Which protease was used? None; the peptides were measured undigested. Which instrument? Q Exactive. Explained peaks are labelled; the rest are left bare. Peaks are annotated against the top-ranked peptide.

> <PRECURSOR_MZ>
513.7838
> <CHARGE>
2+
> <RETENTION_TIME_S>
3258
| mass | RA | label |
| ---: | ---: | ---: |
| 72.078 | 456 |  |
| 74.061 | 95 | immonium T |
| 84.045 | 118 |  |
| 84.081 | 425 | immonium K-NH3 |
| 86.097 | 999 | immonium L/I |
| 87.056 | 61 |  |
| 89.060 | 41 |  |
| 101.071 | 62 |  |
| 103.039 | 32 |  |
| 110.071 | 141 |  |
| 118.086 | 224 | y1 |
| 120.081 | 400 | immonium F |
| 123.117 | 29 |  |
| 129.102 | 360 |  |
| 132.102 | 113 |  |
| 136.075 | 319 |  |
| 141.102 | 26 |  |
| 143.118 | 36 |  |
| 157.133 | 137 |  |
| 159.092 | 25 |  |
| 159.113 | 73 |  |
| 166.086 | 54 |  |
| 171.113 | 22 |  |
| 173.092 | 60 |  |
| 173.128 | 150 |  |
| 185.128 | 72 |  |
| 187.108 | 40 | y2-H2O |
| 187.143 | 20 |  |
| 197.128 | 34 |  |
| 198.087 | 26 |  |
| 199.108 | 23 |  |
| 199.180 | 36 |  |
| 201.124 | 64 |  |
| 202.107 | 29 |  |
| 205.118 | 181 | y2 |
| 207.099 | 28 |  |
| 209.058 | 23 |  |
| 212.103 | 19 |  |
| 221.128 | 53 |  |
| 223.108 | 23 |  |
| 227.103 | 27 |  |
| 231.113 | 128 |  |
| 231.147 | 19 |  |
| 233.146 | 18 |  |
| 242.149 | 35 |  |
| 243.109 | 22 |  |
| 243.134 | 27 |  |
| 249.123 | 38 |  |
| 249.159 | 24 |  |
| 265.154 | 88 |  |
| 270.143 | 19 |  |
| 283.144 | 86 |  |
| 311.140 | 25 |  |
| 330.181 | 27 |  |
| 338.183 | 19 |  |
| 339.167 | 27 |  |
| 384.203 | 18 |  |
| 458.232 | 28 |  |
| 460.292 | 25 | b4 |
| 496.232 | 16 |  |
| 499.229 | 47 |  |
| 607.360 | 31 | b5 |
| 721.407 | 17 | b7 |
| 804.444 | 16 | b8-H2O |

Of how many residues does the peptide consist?
Number of residues: 10.

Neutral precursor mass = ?
Subtract 1.00728 from the m/z and multiply the result by 2: 1025.553 Da.

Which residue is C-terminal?
The residue is valine (V).

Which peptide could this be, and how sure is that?
KLFAFGGTSV (0.99)

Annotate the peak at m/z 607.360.
For m/z 607.360, the assignment is b5: the first 5 residues (KLFAF), charge 1+.

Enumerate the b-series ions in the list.
b4, b5 and b7.

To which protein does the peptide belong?
Ectoderm-neural cortex protein 1 (ENC1, O14682), residues 445 to 454.